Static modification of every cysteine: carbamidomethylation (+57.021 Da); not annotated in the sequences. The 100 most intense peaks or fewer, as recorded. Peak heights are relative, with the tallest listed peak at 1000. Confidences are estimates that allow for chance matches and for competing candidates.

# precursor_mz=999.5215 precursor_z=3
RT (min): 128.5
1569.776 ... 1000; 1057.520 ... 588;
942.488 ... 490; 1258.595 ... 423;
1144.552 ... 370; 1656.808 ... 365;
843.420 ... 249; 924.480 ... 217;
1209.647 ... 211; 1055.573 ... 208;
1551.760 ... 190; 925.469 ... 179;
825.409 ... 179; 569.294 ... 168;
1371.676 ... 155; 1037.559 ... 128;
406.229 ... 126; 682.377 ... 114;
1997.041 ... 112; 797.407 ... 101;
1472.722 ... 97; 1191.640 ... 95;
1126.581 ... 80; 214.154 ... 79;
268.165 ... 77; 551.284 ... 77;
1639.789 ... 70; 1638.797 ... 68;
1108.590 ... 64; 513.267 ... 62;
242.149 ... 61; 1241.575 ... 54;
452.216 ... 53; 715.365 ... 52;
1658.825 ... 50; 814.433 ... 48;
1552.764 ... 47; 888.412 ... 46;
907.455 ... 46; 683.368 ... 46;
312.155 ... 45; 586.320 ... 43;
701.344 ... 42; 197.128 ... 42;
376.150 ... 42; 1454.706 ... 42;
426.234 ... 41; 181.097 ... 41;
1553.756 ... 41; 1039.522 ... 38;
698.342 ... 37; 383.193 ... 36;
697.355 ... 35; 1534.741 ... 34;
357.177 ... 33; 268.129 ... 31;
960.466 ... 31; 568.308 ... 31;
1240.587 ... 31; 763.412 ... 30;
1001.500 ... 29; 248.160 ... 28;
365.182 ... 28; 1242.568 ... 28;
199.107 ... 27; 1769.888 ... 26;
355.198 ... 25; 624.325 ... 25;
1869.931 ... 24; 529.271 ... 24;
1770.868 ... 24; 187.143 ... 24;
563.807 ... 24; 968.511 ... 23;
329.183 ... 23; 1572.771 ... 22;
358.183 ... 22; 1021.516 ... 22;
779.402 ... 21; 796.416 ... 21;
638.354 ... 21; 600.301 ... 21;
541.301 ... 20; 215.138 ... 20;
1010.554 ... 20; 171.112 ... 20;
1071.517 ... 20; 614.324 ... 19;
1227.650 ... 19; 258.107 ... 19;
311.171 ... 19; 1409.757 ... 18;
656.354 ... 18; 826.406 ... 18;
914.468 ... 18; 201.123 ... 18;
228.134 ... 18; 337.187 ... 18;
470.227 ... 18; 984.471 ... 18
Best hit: QLSASVEQVLATLSPTLNSPYDLYGTTK
Confidence: 0.99
Modified residues: none
Formula: C133H214N32O46
Share of listed intensity explained: 84%
Bond coverage: 21 of 27
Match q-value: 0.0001
Termini: one end was not made by the enzyme
Residues whose order the peaks leave open: Q1-L2, A4-V6, A11-T12, G25-T26, T27-K28
Peaks accounted for: int(PT-CO) 171.11; int(PT-H2O) 181.10; int(TL-CO) 187.14; int(TL-H2O) 197.13; int(PT) 199.11; int(LS) 201.12; a2 214.15; int(TL) 215.14; int(QV) 228.13; b2 242.15; y2 248.16; int(EQ) 258.11; b3-H2O 311.17; b3-NH3 312.16; b3 329.18; int(VEQ) 357.18; int(PYD) 376.15; b4-NH3 383.19; y4 406.23; int(PTLN) 426.23; b5-NH3 470.23; int(PTLNS) 513.27; y5-H2O 551.28; b6-H2O 568.31; y5 569.29; b6 586.32; y6 682.38; b7-H2O 697.36; b7 715.37; y7 797.41; b8-H2O 825.41; b8-H2O M+1 826.41; b8 843.42; b9-H2O 924.48; b9-NH3 925.47; b9 942.49; y8 960.47; b10-H2O 1037.56; b10 1055.57; y9 1057.52; b11-H2O 1108.59; y10 1144.55; b12-H2O 1209.65; b12 1227.65; y11-H2O 1240.59; y11-NH3 1241.58; y11-NH3 M+1 1242.57; y11 1258.60; y12 1371.68; b14-H2O 1409.76; y13-H2O 1454.71; y13 1472.72; y14-H2O 1551.76; y14-H2O M+1 1552.76; y14-H2O M+2 1553.76; y14 1569.78; y15-H2O 1638.80; y15-H2O M+1 1639.79; y15 1656.81; y16 1769.89

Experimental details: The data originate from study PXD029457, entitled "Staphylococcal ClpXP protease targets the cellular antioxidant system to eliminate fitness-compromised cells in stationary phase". Origin (species): Staphylococcus aureus. 100 µg protein reduced (DTT), alkylated (iodoacetamide), trypsin digested, C18 cleaned; 500 ng on 50 cm PepMap C18 nanoLC, 155 min gradient; Orbitrap Fusion Lumos DDA, HCD, MS1 120k, MS2 30k. Digest: trypsin. MS used: Orbitrap Fusion Lumos.